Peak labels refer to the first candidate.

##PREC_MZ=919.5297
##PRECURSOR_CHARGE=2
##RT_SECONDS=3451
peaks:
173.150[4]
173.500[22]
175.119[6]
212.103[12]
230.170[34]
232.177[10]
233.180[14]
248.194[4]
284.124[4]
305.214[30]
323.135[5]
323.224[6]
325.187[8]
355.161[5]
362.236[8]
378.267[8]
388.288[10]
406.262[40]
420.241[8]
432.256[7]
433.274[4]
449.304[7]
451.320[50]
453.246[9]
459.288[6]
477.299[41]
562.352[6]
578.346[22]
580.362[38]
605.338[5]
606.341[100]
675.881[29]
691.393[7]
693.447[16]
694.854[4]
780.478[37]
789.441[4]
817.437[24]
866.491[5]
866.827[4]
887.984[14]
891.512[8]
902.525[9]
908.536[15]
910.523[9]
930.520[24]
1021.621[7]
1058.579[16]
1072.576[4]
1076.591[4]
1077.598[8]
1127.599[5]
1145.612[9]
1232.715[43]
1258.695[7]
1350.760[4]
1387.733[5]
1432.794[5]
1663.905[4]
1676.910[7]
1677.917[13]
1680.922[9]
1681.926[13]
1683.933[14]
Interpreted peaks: 212.103 -> int. PN, 305.214 -> intact tag, 325.187 -> int. PNL, 378.267 -> a1, 406.262 -> b1, 449.304 -> a2, 451.320 -> y1, 453.246 -> int. PNLQ, 459.288 -> b2-H2O, 477.299 -> b2, 562.352 -> y2-H2O, 578.346 -> a3, 580.362 -> y2, 606.341 -> b3, 693.447 -> y3, 780.478 -> y4, 789.441 -> a5, 817.437 -> b5, 891.512 -> y5-NH3, 902.525 -> a6, 908.536 -> y5, 910.523 -> prec-H2O(2+), 930.520 -> b6, 1021.621 -> y6, 1058.579 -> b7, 1127.599 -> b8-H2O, 1145.612 -> b8, 1232.715 -> y8, 1258.695 -> b9, 1387.733 -> b10, 1432.794 -> y10
Sequences that fit:
  (tmtpro)-TAEPNLQSLEK(tmtpro) (confidence 99%)
Mods: a TMTpro tag on the N-terminus and a TMTpro tag on K11 | Calculated mass: 1837.0442 Da | Share of listed intensity explained: 68% | Backbone bonds with an ion: 9 of 10 | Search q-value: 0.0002 | Neutral mass: 1837.045 Da

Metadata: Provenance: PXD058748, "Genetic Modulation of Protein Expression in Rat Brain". Species of origin: Rattus norvegicus. Recorded for this sample: material: whole brain. The protease used was trypsin. Instrument: Orbitrap Fusion, HCD.